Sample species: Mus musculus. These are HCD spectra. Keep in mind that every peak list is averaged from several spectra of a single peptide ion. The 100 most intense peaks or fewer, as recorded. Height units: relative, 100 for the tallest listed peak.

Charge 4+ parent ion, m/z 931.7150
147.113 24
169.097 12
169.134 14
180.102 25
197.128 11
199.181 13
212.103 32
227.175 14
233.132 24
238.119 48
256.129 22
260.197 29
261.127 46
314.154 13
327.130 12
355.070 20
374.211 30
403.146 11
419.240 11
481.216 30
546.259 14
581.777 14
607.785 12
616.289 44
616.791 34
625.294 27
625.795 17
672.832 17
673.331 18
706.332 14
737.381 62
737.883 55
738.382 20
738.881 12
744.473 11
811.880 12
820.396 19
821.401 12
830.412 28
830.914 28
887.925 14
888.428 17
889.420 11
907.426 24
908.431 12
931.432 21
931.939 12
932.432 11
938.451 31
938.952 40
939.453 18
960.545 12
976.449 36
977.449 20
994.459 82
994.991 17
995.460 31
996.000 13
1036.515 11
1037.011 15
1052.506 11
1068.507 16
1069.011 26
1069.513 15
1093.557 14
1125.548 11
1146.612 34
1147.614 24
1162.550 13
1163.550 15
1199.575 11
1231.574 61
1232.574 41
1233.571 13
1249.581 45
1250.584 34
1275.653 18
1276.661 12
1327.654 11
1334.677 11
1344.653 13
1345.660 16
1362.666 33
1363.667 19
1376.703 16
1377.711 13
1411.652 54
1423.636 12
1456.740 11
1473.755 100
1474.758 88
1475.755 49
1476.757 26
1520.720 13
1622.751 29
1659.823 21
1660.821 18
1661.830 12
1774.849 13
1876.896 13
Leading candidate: AQGSHPELSSPASILIM(ox)LTDGEPTEGETDRSQILK (99%)
Modifications: oxidation on M17 | Molecular formula: C157H259N43O59S | Theoretical neutral mass: 3722.8309 Da | Explained intensity: 83% | Backbone bonds with an ion: 21 of 34 | Source protein: Inter-alpha-trypsin inhibitor heavy chain H1 (Itih1, Q61702) | Organism: Mus musculus
Peak labels:
mz,ion
147.113,y1
169.097,PA internal
199.181,IL-CO internal
227.175,IL internal
233.132,IM(ox)-CO internal
238.119,SPA-H2O internal
256.129,SPA internal
260.197,y2
261.127,IM(ox) internal
327.130,b4-NH3
374.211,LIM(ox) internal
403.146,TDGE internal
481.216,b5
546.259,b11++
581.777,b12++
616.289,b13-H2O++
616.791,b13-H2O++ iso1
625.294,b13++
625.795,b13++ iso1
672.832,b14-H2O++
673.331,b14-H2O++ iso1
737.381,y13++
737.883,y13++ iso1
738.382,y13++ iso2
738.881,y13++ iso3
744.473,y6
820.396,b8
821.401,b8 iso1
830.412,y15++
830.914,y15++ iso1
887.925,y16++
888.428,y16++ iso1
889.420,b9-H2O
907.426,b9
908.431,b9 iso1
938.451,y17++
938.952,y17++ iso1
939.453,y17++ iso2
960.545,y8
976.449,b10-H2O
977.449,b10-H2O iso1
994.459,b10
994.991,y18++
995.460,b10 iso1
1036.515,y19-CH4SO++
1037.011,y19-CH4SO++ iso1
1068.507,y19++
1069.011,y19++ iso1
1069.513,y19++ iso2
1146.612,y10
1147.614,y10 iso1
1162.550,b12
1163.550,b12 iso1
1231.574,b13-H2O
1232.574,b13-H2O iso1
1233.571,b13-H2O iso2
1249.581,b13
1250.584,b13 iso1
1275.653,y11
1276.661,y11 iso1
1334.677,a14
1344.653,b14-H2O
1345.660,b14-H2O iso1
1362.666,b14
1363.667,b14 iso1
1376.703,y12
1377.711,y12 iso1
1456.740,y13-NH3
1473.755,y13
1474.758,y13 iso1
1475.755,y13 iso2
1476.757,y13 iso3
1659.823,y15
1660.821,y15 iso1
1661.830,y15 iso2
1774.849,y16